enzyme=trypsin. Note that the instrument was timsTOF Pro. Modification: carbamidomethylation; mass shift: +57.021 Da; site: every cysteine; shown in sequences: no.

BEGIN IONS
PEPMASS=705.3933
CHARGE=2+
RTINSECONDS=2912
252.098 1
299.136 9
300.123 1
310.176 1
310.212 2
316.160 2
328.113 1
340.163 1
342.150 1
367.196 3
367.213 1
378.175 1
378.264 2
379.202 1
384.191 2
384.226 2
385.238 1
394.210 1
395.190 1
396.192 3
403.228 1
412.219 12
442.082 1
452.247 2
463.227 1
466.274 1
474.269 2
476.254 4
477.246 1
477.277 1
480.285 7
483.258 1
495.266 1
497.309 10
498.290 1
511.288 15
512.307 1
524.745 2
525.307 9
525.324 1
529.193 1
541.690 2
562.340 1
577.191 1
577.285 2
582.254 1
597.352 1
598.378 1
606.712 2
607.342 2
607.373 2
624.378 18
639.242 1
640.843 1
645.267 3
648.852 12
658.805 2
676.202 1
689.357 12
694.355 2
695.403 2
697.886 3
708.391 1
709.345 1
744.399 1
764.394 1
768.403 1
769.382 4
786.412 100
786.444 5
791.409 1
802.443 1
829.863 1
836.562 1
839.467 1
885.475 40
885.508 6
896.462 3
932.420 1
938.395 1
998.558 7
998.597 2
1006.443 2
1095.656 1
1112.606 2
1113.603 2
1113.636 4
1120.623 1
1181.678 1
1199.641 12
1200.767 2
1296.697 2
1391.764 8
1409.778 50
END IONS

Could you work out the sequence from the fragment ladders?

The neutral mass calculated from the precursor m/z 705.3933 and charge 2+ is 1408.772 Da.

y ions: C-terminus first, starting mass water plus a proton (19.018):
y? 403.228: +384.210 = a gap that this step does not resolve
y? 474.269: +71.041 = A
y? 689.357: +215.088 = possibly N + T, or Q + S (order not shown)
y? 786.412: +97.055 = P
y? 885.475: +99.063 = V
y? 998.558: +113.083 = L/I
y? 1112.606: +114.048 = N
y? 1199.641: +87.035 = S
y? 1296.697: +97.056 = P
From the final y ion to the whole peptide (MH+): 113.08 = L/I

b ladder as read from the N-terminus, with a proton (1.007) as the base:
b? 412.219: +411.212 = a gap that this step does not resolve
b? 525.307: +113.088 = L/I
b? 624.378: +99.071 = V

Result: LPSNLVP[215.088 Da]A[384.210 Da], incomplete where a mass is shown. L is written for L/I.

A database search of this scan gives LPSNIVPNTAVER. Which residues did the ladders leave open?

215.088 Da is NT, whose residues add up to 215.091.
384.210 Da is VER, whose residues add up to 384.212.
Total: 1408.767 Da calculated, 1408.772 Da from the precursor.

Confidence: high
Peak assignments: {"403.228": "y3", "474.269": "y4", "689.357": "y6", "786.412": "y7", "885.475": "y8", "998.558": "y9", "1112.606": "y10", "1199.641": "y11", "1296.697": "y12", "648.852": "y12^2+", "412.219": "b4", "525.307": "b5", "624.378": "b6", "768.403": "y7-H2O", "769.382": "y7-NH3", "394.210": "b4-H2O", "395.190": "b4-NH3", "607.342": "b6-NH3", "384.226": "a4", "497.309": "a5", "1409.778": "parent", "299.136": "internal PSN", "310.212": "internal IVP", "384.191": "internal PNTA", "483.258": "internal PNTAV", "511.288": "internal PSNIV", "1113.603": "y10 M+1"}